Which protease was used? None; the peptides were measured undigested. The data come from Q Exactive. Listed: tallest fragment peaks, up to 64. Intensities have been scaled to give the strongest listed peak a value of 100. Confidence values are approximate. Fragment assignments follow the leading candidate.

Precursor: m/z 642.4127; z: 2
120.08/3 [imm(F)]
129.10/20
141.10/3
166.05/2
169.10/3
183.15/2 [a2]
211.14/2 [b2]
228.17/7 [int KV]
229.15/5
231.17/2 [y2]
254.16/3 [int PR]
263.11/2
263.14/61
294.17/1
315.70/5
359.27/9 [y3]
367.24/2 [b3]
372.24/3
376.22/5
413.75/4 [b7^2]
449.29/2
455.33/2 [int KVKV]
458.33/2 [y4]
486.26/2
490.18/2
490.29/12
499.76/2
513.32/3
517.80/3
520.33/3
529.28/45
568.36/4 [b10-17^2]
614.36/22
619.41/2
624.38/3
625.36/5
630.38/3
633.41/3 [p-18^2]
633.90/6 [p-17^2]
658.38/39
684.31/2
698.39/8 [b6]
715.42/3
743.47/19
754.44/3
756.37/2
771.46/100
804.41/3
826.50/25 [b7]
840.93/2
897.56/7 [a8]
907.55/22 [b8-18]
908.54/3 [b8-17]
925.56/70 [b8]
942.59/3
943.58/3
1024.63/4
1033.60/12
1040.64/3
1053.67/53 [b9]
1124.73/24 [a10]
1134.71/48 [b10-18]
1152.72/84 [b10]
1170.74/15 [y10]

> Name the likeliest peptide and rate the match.
* IPRSPFKVKVL: secure, 99%

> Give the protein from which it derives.
Filamin-B (FLNB, O75369), residues 1502 to 1512.